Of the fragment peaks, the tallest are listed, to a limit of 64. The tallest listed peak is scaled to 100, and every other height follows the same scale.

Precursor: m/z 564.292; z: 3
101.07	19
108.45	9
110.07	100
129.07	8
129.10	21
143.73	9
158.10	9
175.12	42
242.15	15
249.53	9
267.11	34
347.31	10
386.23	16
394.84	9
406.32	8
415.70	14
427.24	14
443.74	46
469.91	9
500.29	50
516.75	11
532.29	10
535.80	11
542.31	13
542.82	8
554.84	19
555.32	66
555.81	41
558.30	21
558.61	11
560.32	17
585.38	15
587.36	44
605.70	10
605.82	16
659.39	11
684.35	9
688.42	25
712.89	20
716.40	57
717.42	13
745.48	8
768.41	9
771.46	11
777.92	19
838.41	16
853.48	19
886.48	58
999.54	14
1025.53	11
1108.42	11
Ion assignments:
101.07	Imm-Q
110.07	Imm-H
158.10	y1-NH3
175.12	y1
267.11	b2
427.24	y8++
516.75	b10++
542.31	y5-H2O
558.30	prec-H2O+++
558.61	prec-NH3+++
560.32	y5
605.82	y12++
659.39	y6
712.89	y14++
768.41	y15-H2O++
838.41	b8
853.48	y8
Suggested sequence: HEITQGTAHGVTQGVR (probable, 90%)
Modifications: none; Elemental formula: C70H115N25O24; Theoretical neutral mass: 1689.8547 Da; Cleavages seen: 6 of 15; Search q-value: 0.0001; From protein: Exo-alpha-sialidase (DEACI_2063, A0A8S0Y4R9); Location: 389-404

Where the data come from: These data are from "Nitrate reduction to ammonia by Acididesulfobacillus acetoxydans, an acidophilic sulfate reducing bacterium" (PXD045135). Material from Acididesulfobacillus acetoxydans was analysed. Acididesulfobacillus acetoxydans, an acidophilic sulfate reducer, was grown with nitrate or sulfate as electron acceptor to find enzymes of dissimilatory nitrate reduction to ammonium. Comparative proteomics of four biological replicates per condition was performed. Sample details: strain: DSM 29876; material: cells; medium: anoxic basal medium with glycerol and yeast extract; time: mid-exponential phase; treatment: nitrate as electron acceptor (20 mM nitrate). The protease here was trypsin. Precursors were fragmented using HCD; instrument: Orbitrap Exploris 480.